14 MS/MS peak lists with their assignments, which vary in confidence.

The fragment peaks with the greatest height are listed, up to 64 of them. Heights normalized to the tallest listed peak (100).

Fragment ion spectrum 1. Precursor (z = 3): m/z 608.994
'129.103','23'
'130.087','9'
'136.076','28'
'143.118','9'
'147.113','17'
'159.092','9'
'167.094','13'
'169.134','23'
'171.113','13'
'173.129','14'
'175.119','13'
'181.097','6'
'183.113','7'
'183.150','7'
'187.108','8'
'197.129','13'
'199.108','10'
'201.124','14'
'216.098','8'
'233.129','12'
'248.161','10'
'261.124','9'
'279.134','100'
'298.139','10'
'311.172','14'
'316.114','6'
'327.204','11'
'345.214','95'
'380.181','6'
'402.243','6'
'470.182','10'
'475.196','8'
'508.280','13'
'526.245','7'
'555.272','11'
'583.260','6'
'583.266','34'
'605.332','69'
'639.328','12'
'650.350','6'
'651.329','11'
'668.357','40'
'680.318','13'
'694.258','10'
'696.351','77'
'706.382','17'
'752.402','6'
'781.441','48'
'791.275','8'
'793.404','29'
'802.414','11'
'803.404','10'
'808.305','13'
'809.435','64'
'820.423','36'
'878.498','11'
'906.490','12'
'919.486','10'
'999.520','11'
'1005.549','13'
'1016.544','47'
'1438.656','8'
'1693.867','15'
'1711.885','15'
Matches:
1) IGSMH[Carbamidomethyl]LLPVNTPYPTK | 50%
2) IGSM[Carbamidomethyl]HLLPVNTPYPTK | 15%
3) [Carbamidomethyl]-IGSMHLLPVNTPYPTK | 10%
Matched peaks for the first candidate: 345.214 = y3; 696.351 = b6; 605.332 = y5; 809.435 = b7; 781.441 = a7; 1016.544 = y9; 668.357 = a6; 820.423 = y7; 583.266 = b5; 136.076 = imm(Y); 129.103 = y1-H2O; 169.134 = int(PV-CO); 706.382 = y6; 147.113 = y1; 1711.885 = y15; 1693.867 = y15-H2O; 311.172 = int(PVN); 508.280 = y4; 197.129 = int(PV); 1005.549 = b9; 171.113 = b2; 906.490 = b8; 233.129 = int(PY-CO); 878.498 = a8; 327.204 = y3-H2O; 555.272 = a5; 999.520 = y9-NH3; 802.414 = y7-H2O; 248.161 = y2; 199.108 = int(TP); 919.486 = y8; 470.182 = int(GSMH[Carbamidomethyl]); 143.118 = a2; 130.087 = y1-NH3; 261.124 = int(PY); 216.098 = int(NT); 526.245 = int(SMH[Carbamidomethyl]L); 181.097 = int(TP-H2O); 650.350 = b12-H2O 2+

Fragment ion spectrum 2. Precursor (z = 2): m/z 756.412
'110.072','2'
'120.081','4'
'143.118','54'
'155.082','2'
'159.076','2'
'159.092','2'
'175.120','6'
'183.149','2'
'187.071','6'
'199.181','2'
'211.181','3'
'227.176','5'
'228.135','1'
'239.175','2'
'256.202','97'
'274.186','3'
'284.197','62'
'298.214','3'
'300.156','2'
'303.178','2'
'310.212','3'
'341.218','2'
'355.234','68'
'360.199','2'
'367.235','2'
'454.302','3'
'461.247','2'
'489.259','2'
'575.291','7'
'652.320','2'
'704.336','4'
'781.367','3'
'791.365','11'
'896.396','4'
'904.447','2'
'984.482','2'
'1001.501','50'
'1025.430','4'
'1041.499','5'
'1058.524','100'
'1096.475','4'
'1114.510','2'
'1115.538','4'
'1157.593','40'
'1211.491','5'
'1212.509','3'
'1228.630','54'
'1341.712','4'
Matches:
1) [Carbamidomethyl]-LLAVGPLSENTGQR | 85%
Matched peaks: 1058.524 = y10; 256.202 = a2; 355.234 = b3; 284.197 = b2; 1228.630 = y12; 143.118 = a1; 1001.501 = y9; 1157.593 = y11; 791.365 = y7; 575.291 = y5; 175.120 = y1; 1041.499 = y10-NH3; 1341.712 = y13; 704.336 = y6; 454.302 = b4; 904.447 = y8; 984.482 = y9-NH3; 159.076 = int(TG); 461.247 = y4; 367.235 = int(VGPL); 155.082 = int(GP); 360.199 = y3; 303.178 = y2; 341.218 = int(LAVG); 228.135 = int(AVG)

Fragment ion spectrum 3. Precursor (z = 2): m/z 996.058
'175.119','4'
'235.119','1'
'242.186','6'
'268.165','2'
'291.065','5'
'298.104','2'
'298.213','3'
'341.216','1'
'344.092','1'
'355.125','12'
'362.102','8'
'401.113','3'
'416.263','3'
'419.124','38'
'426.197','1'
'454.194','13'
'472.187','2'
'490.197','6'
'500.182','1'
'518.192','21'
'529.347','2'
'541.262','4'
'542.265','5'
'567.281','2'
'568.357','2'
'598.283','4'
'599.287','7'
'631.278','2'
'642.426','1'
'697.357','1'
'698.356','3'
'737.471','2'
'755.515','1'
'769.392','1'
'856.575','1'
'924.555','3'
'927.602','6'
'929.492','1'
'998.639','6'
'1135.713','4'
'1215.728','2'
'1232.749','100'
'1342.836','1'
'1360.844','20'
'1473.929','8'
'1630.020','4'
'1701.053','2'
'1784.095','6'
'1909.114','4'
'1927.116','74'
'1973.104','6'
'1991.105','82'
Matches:
1) [Formyl]-DM[Oxidation]AGVLKPHAATLLIGAIR | 90%
Matched peaks: 1232.749 = y12; 1991.105 = precursor; 419.124 = b4; 518.192 = b5; 1360.844 = y13; 454.194 = b5-CH4SO; 355.125 = b4-CH4SO; 1473.929 = y14; 362.102 = b3; 490.197 = a5; 242.186 = int(LK); 1784.095 = y18-CH4SO; 998.639 = y10; 927.602 = y9; 291.065 = b2; 1630.020 = y16; 175.119 = y1; 401.113 = b4-H2O; 924.555 = y18 2+; 416.263 = y4; 737.471 = y14 2+; 568.357 = y11 2+; 1701.053 = y17; 567.281 = b6-CH4SO; 631.278 = b6; 298.104 = b3-CH4SO; 529.347 = y5; 1215.728 = y12-NH3; 500.182 = b5-H2O; 341.216 = int(AGVL); 344.092 = b3-H2O; 929.492 = b9-CH4SO; 1342.836 = y13-H2O; 755.515 = y7; 642.426 = y6; 235.119 = int(PH)

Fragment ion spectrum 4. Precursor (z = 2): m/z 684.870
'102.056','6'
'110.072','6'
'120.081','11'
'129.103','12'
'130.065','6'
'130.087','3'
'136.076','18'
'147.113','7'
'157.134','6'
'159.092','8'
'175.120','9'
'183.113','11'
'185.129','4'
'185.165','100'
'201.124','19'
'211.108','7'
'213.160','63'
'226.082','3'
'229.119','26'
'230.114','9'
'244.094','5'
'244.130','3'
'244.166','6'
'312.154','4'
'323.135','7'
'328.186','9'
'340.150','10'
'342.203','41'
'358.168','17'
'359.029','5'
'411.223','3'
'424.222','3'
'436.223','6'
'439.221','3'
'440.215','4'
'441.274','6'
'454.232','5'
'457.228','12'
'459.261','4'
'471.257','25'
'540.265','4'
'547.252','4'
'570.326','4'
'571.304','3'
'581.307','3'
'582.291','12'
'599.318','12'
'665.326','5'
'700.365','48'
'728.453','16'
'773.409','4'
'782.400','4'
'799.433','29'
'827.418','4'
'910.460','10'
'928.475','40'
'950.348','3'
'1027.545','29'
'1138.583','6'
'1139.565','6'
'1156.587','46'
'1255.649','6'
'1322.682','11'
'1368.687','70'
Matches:
1) IVEVEVTQLNN[Ammonia-loss]K | 45%
2) IVEVEVTQLN[Ammonia-loss]NK | 30%
Matched peaks for the first candidate: 185.165 = a2; 213.160 = b2; 700.365 = y6; 1156.587 = y10; 342.203 = b3; 928.475 = y8; 1027.545 = y9; 799.433 = y7; 229.119 = int(VE); 471.257 = y4; 201.124 = int(VT); 599.318 = y5; 582.291 = y5-NH3; 129.103 = y1-H2O; 457.228 = int(VEVE); 183.113 = int(VT-H2O); 910.460 = y8-H2O; 328.186 = int(VEV); 230.114 = int(TQ); 147.113 = y1; 211.108 = int(VE-H2O); 1138.583 = y10-H2O; 441.274 = b4; 102.056 = imm(E); 1139.565 = y10-NH3; 1255.649 = y11; 454.232 = y4-NH3; 782.400 = y7-NH3; 244.130 = y2; 130.087 = y1-NH3

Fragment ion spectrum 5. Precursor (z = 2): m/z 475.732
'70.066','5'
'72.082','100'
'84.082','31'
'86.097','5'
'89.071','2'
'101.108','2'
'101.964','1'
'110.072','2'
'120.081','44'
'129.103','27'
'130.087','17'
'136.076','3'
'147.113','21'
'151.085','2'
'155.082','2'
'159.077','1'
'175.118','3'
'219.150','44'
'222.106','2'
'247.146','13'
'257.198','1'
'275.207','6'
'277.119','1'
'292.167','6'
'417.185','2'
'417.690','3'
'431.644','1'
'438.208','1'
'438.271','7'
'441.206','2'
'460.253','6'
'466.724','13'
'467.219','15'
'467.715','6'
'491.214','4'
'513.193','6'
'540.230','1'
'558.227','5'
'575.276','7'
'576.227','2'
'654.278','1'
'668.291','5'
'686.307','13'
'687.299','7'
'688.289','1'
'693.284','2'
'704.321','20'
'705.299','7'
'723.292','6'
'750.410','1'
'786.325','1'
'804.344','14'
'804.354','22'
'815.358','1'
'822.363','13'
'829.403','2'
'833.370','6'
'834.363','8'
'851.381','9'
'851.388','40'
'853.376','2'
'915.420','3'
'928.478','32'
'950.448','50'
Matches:
1) VFEDYKK and a sodium ion in place of a proton (+21.982 Da), position not fixed by the fragments | 90%
Matched peaks: 72.082 = imm(V); 120.081 = imm(F); 219.150 = a2; 851.388 = y6; 84.082 = imm(K-NH3); 129.103 = y1-H2O; 804.354 = b6; 147.113 = y1; 704.321 = y5; 130.087 = y1-NH3; 467.219 = precursor-NH3 2+; 247.146 = b2; 686.307 = y5-H2O; 466.724 = precursor-H2O 2+; 834.363 = y6-NH3; 687.299 = y5-NH3; 438.271 = y3; 575.276 = y4; 513.193 = b4; 833.370 = y6-H2O; 275.207 = y2; 292.167 = int(YK); 417.690 = y6-NH3 2+; 136.076 = imm(Y); 101.108 = imm(K); 277.119 = int(FE); 257.198 = y2-H2O

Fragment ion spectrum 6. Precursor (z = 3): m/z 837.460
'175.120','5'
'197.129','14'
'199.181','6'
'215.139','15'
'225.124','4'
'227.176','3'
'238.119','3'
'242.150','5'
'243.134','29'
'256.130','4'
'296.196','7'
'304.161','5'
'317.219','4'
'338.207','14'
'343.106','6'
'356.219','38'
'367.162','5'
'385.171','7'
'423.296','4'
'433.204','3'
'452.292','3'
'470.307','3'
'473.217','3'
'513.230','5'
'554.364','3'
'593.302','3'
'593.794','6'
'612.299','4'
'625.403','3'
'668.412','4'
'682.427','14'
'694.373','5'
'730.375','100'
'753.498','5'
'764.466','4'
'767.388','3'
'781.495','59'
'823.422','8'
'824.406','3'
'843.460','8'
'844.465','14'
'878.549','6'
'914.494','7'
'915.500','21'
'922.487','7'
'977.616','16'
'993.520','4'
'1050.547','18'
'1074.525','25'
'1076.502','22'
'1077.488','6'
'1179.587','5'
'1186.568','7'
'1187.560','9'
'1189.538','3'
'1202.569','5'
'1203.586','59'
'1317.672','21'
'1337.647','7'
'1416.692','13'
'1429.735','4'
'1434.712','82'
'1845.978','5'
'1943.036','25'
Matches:
1) K[Carbamidomethyl]LAIAAGVPVVPGTEGAVETFEAVK | 35%
2) [Carbamidomethyl]-KLAIAAGVPVVPGTEGAVETFEAVK | 30%
Matched peaks for the first candidate: 1434.712 = y14; 781.495 = b8; 1050.547 = y10; 977.616 = b10; 682.427 = b7; 1416.692 = y14-H2O; 823.422 = y7; 296.196 = int(VPV); 922.487 = y8; 385.171 = int(PGTE); 1337.647 = y13; 878.549 = b9; 1179.587 = y11; 513.230 = int(PGTEGA); 753.498 = a8; 694.373 = y6; 993.520 = y9; 764.466 = b8-NH3; 256.130 = int(PGT); 317.219 = y3; 767.388 = y15 2+; 625.403 = b6; 554.364 = b5; 238.119 = int(PGT-H2O)

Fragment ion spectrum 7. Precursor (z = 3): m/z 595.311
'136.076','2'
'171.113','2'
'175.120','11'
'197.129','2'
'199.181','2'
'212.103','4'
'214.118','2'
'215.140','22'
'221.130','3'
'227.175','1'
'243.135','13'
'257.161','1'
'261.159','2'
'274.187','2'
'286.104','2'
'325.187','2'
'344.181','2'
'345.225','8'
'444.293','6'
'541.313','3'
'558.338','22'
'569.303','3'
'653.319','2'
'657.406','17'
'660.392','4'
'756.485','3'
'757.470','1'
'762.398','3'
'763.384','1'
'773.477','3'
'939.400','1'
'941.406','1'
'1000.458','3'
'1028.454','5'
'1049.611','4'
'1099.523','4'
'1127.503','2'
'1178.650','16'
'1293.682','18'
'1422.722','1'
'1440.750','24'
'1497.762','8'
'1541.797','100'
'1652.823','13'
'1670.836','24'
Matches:
1) LETFDELSAVVNVAVR plus a sodium ion in place of a proton (+21.982 Da), site not determined | 90%
Matched peaks: 1541.797 = y14; 1440.750 = y13; 1670.836 = y15; 558.338 = y5; 215.140 = a2; 1293.682 = y12; 657.406 = y6; 1178.650 = y11; 243.135 = b2; 1652.823 = y15-H2O; 175.120 = y1; 345.225 = y3; 444.293 = y4; 1028.454 = b9; 1000.458 = a9; 541.313 = y5-NH3; 762.398 = y14-H2O 2+; 344.181 = b3; 214.118 = int(VN); 274.187 = y2; 171.113 = int(AV); 939.400 = b8-H2O; 257.161 = y2-NH3; 1422.722 = y13-H2O

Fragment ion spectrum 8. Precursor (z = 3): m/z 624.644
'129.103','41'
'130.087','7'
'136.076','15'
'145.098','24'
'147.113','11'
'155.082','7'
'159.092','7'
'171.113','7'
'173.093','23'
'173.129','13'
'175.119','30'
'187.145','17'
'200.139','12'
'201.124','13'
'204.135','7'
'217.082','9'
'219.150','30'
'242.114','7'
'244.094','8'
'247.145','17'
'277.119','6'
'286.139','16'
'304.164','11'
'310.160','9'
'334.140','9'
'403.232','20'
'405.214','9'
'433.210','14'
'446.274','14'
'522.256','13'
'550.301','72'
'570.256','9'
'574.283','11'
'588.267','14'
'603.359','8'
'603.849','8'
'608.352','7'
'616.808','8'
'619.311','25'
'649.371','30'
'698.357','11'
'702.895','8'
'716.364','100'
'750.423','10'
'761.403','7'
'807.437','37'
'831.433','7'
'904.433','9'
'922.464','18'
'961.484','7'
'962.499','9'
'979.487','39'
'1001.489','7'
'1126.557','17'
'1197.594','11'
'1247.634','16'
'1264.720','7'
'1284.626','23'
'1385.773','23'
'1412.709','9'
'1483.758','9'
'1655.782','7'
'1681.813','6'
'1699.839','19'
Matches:
1) ATSEAKSAFGN[Deamidated]GTVFVER | 99%
Matched peaks: 550.301 = y4; 979.487 = y9; 807.437 = y7; 649.371 = y5; 175.119 = y1; 219.150 = int(VF-CO); 145.098 = a2; 1284.626 = y12; 173.093 = b2; 403.232 = y3; 1699.839 = y16; 922.464 = y8; 1126.557 = y10; 247.145 = int(VF); 286.139 = b6-NH3 2+; 173.129 = int(TV-CO); 201.124 = int(TV); 200.139 = int(AK); 304.164 = y2; 1197.594 = y11; 698.357 = y13-NH3 2+; 750.423 = y6; 1483.758 = y14; 405.214 = int(GTVF); 217.082 = int(SE); 1412.709 = y13; 155.082 = b2-H2O; 242.114 = b3-H2O; 961.484 = y9-H2O; 1681.813 = y16-H2O

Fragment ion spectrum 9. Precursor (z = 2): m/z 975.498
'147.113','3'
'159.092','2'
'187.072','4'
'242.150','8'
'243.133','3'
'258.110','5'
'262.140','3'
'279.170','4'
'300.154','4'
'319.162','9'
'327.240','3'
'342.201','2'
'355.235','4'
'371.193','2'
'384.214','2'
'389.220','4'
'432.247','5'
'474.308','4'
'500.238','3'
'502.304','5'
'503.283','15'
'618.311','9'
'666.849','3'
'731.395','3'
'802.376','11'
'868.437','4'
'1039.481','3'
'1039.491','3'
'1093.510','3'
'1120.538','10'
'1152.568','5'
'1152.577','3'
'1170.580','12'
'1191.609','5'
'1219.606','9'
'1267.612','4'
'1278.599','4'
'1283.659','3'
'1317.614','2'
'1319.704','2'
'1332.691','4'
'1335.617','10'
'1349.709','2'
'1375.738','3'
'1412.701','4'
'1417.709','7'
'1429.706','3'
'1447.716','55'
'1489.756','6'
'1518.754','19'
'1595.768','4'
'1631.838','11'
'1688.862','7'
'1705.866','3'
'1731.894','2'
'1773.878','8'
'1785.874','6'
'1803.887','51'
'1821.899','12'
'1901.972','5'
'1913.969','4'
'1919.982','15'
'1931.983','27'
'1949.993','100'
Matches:
1) AGLIFIGPSPEVIDALGDK with a calcium ion in place of two protons (+37.947 Da) (unlocalised) | 90%
Matched peaks: 1949.993 = precursor; 1447.716 = b14; 1803.887 = b18; 1518.754 = b15; 503.283 = y5; 1631.838 = b16; 1120.538 = b11; 1335.617 = y13; 1219.606 = b12; 618.311 = y6; 319.162 = y3; 242.150 = b3; 1688.862 = b17; 1785.874 = b18-H2O; 1191.609 = a12; 502.304 = b5; 432.247 = y4; 1278.599 = y12; 1332.691 = b13; 1595.768 = y15; 355.235 = b4; 300.154 = int(IDA); 474.308 = a5; 187.072 = int(DA); 731.395 = y7; 147.113 = y1; 1429.706 = b14-H2O; 327.240 = a4; 262.140 = y2; 1317.614 = y13-H2O

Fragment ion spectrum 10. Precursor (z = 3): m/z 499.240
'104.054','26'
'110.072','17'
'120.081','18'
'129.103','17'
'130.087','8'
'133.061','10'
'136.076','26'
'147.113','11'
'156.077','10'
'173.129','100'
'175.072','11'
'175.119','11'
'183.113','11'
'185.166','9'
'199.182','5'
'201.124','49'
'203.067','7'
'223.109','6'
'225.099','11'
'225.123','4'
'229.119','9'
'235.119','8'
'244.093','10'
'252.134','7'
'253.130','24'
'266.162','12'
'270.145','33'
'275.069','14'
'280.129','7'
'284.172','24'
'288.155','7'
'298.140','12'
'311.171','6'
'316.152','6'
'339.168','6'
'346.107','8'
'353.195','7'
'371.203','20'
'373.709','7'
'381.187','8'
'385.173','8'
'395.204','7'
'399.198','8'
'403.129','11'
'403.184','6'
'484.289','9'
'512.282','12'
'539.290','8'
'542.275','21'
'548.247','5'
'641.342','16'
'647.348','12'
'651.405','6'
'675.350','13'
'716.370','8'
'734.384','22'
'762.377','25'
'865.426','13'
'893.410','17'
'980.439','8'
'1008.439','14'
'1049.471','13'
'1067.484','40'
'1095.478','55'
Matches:
1) ISSIS[Formyl]DMSYLSHK | 40%
2) ISS[Formyl]ISDMSYLSHK | 15%
3) [Formyl]-ISSISDMSYLSHK | 10%
4) ISSISDMSYLS[Formyl]HK | 5%
Matched peaks for the first candidate: 173.129 = a2; 1095.478 = y9; 201.124 = b2; 270.145 = b3-H2O; 104.054 = imm(M); 136.076 = imm(Y); 284.172 = y2; 734.384 = y6; 371.203 = y3; 129.103 = y1-H2O; 110.072 = imm(H); 865.426 = y7; 298.140 = int(SIS[Formyl]-H2O); 266.162 = y2-H2O; 647.348 = y5; 175.072 = int(SS); 147.113 = y1; 183.113 = b2-H2O; 225.099 = int(SH); 484.289 = y4; 229.119 = int(IS[Formyl]); 716.370 = y6-H2O; 130.087 = y1-NH3; 288.155 = b3; 353.195 = y3-H2O; 316.152 = int(SIS[Formyl]); 403.184 = int(SSIS[Formyl]); 548.247 = y9 2+

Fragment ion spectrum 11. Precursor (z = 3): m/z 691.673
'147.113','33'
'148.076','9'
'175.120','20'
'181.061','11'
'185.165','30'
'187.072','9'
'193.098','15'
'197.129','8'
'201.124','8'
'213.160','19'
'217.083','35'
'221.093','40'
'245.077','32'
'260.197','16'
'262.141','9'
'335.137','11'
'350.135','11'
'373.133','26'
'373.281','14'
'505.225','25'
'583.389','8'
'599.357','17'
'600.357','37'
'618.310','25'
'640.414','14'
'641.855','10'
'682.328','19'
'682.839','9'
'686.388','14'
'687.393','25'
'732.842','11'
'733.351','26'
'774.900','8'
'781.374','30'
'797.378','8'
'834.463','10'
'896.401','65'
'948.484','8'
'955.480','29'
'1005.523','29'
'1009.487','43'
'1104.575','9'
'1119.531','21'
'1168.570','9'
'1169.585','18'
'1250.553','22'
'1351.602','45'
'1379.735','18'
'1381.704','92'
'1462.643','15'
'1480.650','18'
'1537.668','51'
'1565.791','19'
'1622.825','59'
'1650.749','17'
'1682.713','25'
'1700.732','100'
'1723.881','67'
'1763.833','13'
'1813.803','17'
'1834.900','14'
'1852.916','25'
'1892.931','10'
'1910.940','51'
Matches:
1) YGETGWDH[Carbamidomethyl]REPSLDIIK | 30%
2) YGETGWD[Carbamidomethyl]HREPSLDIIK | 15%
3) YGETGWDHREPSLD[Carbamidomethyl]IIK | 15%
4) YGETGWDHRE[Carbamidomethyl]PSLDIIK | 10%
Matched peaks for the first candidate: 1700.732 = b14; 1723.881 = y14; 1622.825 = y13; 221.093 = b2; 147.113 = y1; 955.480 = y16 2+; 1682.713 = b14-H2O; 618.310 = y15 3+; 1852.916 = y15; 1379.735 = y11; 1813.803 = b15; 260.197 = y2; 193.098 = a2; 373.281 = y3; 1834.900 = y15-H2O; 350.135 = b3; 1892.931 = y16-NH3; 583.389 = y5-H2O; 774.900 = y12-NH3 2+

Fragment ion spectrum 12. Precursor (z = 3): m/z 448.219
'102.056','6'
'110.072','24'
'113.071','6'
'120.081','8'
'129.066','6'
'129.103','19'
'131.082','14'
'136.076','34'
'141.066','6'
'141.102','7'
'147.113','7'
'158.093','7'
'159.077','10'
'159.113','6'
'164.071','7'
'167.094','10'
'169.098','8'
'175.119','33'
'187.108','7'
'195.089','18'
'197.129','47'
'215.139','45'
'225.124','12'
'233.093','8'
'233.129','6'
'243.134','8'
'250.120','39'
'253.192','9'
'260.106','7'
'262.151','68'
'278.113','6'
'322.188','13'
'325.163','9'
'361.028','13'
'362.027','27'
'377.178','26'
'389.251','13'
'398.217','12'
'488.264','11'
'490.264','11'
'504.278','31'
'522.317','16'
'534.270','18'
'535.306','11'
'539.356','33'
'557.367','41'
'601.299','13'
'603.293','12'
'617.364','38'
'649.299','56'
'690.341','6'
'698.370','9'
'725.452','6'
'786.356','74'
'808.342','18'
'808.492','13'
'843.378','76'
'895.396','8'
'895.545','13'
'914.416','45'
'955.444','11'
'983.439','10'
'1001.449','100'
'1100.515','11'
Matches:
1) ELVSAGHDMS[Formyl]LR | 85%
Matched peaks: 1001.449 = y9; 843.378 = y7; 786.356 = y6; 649.299 = y5; 215.139 = a2; 914.416 = y8; 175.119 = y1; 110.072 = imm(H); 534.270 = y4; 195.089 = int(GH); 131.082 = int(SA-CO); 225.124 = b2-H2O; 1100.515 = y10; 159.077 = int(SA); 167.094 = int(GH-CO); 983.439 = y9-H2O; 243.134 = b2; 169.098 = int(VS-H2O); 187.108 = int(VS); 158.093 = y1-NH3; 129.066 = int(AG); 102.056 = a1; 141.066 = int(SA-H2O); 159.113 = int(VS-CO)

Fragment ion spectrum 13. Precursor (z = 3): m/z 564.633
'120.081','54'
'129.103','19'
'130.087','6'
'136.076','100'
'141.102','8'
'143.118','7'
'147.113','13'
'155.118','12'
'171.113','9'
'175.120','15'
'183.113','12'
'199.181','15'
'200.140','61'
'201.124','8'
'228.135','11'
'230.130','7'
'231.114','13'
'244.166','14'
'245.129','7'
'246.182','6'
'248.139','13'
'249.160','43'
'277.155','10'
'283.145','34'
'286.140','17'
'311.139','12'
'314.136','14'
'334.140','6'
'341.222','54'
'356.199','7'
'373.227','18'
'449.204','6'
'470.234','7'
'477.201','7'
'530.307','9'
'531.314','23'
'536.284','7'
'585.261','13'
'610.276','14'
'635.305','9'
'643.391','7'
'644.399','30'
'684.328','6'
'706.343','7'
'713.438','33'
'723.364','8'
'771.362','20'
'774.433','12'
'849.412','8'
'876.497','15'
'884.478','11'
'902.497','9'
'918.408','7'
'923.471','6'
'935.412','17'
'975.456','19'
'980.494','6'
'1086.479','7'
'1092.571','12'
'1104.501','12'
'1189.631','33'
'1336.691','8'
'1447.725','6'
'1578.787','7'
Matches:
1) KAYE[Methyl]EANDLLGDIVK | 45%
2) KAYEE[Methyl]ANDLLGDIVK | 45%
Matched peaks for the first candidate: 136.076 = imm(Y); 200.140 = b2; 644.399 = y6; 531.314 = y5; 129.103 = y1-H2O; 935.412 = b8; 286.140 = int(LGD); 147.113 = y1; 183.113 = b2-NH3; 635.305 = b5; 706.343 = b6; 130.087 = y1-NH3; 246.182 = y2

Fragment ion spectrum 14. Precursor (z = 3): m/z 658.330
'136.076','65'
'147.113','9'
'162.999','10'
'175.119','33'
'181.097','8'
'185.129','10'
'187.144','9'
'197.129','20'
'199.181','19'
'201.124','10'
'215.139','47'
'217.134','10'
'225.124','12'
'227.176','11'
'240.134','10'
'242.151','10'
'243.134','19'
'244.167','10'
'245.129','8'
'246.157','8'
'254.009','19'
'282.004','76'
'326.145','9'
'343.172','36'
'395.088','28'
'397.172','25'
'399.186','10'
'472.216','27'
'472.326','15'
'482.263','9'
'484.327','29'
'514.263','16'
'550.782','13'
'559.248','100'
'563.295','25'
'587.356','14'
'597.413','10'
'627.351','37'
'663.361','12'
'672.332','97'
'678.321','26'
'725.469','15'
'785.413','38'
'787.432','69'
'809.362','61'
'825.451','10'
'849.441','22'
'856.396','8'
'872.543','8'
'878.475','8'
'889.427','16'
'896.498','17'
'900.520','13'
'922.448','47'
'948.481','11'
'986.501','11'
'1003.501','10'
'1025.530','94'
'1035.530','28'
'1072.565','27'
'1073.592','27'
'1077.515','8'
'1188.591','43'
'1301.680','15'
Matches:
1) LRDEIPTAEYLISEAD[Dehydrated]R | 85%
Matched peaks: 559.248 = y5; 672.332 = y6; 1025.530 = b9; 136.076 = imm(Y); 215.139 = int(EI-CO); 1188.591 = b10; 785.413 = y7; 627.351 = b5; 343.172 = y3; 175.119 = y1; 472.216 = y4; 243.134 = int(EI); 199.181 = int(LI-CO); 514.263 = b4; 1301.680 = b11; 225.124 = int(EI-H2O); 227.176 = int(LI); 948.481 = y8; 399.186 = int(PTAE); 825.451 = b7; 201.124 = int(IS); 326.145 = y3-NH3; 1077.515 = y9; 878.475 = b8-H2O

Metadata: The sample comes from Sordaria macrospora. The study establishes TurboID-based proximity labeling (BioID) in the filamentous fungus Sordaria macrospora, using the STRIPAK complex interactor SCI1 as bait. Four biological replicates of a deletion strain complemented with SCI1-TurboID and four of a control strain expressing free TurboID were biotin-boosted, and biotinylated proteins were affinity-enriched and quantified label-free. enzyme=trypsin. Acquired on Q Exactive HF. Fragment m/z values are singly charged equivalents where a charge could be assigned, and as recorded otherwise.